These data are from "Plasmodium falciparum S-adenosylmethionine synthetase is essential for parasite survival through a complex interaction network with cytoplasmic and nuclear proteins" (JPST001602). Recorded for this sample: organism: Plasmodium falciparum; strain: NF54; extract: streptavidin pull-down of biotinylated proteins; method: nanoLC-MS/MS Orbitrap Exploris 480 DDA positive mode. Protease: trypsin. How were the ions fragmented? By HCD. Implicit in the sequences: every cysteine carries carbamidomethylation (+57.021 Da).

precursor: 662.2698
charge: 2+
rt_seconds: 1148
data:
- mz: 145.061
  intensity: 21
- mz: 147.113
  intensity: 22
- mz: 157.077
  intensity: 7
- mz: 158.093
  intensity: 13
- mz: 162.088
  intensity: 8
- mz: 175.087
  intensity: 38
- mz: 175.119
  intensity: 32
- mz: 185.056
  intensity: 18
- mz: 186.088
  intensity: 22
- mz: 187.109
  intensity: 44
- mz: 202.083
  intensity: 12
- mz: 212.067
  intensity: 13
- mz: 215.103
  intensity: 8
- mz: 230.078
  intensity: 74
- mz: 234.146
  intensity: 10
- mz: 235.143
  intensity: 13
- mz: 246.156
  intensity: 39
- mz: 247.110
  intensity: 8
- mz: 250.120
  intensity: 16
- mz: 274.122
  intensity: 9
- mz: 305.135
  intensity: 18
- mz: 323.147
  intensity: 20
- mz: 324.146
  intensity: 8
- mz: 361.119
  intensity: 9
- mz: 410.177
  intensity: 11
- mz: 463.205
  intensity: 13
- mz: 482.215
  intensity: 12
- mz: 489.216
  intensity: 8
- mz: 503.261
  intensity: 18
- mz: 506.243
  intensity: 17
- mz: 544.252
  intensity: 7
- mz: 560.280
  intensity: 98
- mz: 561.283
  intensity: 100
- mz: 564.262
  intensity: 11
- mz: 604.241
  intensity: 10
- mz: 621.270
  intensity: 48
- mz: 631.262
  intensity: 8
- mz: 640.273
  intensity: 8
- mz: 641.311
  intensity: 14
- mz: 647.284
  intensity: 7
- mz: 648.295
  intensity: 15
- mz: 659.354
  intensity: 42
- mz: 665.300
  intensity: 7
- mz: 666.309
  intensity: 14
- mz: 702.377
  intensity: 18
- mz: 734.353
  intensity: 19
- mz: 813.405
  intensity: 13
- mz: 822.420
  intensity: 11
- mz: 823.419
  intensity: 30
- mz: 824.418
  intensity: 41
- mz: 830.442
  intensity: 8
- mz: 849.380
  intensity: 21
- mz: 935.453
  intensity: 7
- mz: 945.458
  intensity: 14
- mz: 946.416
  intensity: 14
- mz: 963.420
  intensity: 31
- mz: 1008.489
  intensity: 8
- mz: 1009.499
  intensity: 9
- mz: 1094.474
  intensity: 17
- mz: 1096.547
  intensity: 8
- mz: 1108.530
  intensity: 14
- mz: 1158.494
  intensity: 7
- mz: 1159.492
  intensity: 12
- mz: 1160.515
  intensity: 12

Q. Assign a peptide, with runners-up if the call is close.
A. DNMNDIDNNMK 0.99

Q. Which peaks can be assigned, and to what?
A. 230.078 (b2) | 621.270 (y5) | 963.420 (y8) | 147.113 (y1) | 849.380 (y7) | 734.353 (y6) | 506.243 (y4) | 1094.474 (y9) | 212.067 (b2-H2O) | 482.215 (y8(2+)) | 202.083 (a2) | 604.241 (y5-NH3) | 361.119 (b3) | 489.216 (y4-NH3)

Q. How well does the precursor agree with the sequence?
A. Theory gives m/z 662.2688; the error is then +1.5 ppm.

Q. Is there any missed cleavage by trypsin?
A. No, none.